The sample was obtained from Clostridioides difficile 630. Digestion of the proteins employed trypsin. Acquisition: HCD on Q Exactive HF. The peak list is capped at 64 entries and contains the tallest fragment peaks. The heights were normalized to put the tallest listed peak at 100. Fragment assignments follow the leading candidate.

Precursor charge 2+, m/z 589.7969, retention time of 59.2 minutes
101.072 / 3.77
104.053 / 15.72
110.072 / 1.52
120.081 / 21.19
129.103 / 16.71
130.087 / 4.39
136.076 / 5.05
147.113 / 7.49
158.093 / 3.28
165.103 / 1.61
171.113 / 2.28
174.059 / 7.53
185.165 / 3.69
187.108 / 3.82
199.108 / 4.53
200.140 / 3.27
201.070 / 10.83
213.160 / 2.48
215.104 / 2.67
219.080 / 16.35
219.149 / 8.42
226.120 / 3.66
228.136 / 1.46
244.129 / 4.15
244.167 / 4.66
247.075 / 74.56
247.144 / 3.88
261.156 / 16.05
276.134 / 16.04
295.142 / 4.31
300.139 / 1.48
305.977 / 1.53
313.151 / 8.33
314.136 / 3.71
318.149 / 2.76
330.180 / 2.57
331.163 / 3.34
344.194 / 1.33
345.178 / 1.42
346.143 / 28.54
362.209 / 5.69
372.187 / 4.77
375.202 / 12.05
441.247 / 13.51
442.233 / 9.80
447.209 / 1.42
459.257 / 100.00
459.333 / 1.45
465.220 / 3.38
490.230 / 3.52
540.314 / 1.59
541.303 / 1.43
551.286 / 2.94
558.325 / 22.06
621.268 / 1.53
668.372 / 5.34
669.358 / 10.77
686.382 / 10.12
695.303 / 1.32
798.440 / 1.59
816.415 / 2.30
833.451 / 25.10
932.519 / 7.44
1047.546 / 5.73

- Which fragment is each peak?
  y1 = 147.11, y2 = 261.16, y4 = 459.26, y5 = 558.33, y6 = 686.38, y7 = 833.45, y8 = 932.52, y9 = 1047.55, b2 = 247.08, b3 = 346.14, b5 = 621.27, y1-H2O = 129.10, y1-NH3 = 130.09, y2-NH3 = 244.13, y3-H2O = 344.19, y3-NH3 = 345.18, y4-H2O = 441.25, y4-NH3 = 442.23, y5-H2O = 540.31, y5-NH3 = 541.30, y6-H2O = 668.37, y6-NH3 = 669.36, a2 = 219.08, a3 = 318.15, PT-CO internal = 171.11, DV-CO internal = 187.11, PT internal = 199.11, QV-CO internal = 200.14, DV internal = 215.10, VF-CO internal = 219.15, QV internal = 228.14, VF internal = 247.14, FQ internal = 276.13, PTN-H2O internal = 295.14, PTN internal = 313.15, VFQ internal = 375.20, DVFQ internal = 490.23, imm. Q = 101.07, imm. M = 104.05, imm. F = 120.08

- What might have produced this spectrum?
  1. MDVFQVPTNK - 99%

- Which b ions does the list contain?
  b2, b3 and b5.

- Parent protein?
  Protein translocase subunit SecA 1 (secA1, Q18CN0), residues 386 to 395.